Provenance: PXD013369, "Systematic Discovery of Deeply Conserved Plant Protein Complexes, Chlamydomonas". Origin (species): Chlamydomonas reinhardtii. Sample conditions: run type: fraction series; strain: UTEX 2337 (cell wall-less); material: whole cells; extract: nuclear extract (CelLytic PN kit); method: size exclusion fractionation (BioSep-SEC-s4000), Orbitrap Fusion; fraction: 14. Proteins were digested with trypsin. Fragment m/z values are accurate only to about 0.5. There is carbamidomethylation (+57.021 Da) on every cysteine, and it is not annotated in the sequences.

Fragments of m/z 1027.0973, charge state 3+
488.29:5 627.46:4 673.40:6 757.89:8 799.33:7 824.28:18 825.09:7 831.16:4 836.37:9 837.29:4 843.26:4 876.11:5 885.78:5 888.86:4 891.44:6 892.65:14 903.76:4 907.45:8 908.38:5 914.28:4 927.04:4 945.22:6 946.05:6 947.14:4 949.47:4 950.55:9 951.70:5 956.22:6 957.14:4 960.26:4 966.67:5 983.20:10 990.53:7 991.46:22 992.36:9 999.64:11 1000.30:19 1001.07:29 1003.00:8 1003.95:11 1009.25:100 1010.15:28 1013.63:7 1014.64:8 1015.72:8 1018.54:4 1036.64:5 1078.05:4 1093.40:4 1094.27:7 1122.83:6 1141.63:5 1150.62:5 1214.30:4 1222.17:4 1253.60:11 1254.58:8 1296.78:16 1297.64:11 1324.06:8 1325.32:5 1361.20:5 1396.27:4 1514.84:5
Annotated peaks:
488.29 → y5
673.40 → y7
836.37 → y8
907.45 → y9
1036.64 → y10
799.33 → b6
914.28 → b7
1296.78 → b21^2
1396.27 → b24^2
1009.25 → b8-H2O
837.29 → y8 13C
908.38 → y9 13C
1010.15 → b8-H2O 13C
Top hit: EDYVEYDLDNEDEDWLEAYNAGAANR
How sure: 0.90
PTMs: none
Elemental formula: C132H183N33O53
Mass error: +2.0 ppm
Share of listed intensity explained: 34%
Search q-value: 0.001
Source protein: Enhancer of polycomb-like protein (CHLRE_03g196400v5, A0A2K3DYQ1)
Protein positions: 100-125
Taxon: Chlamydomonas reinhardtii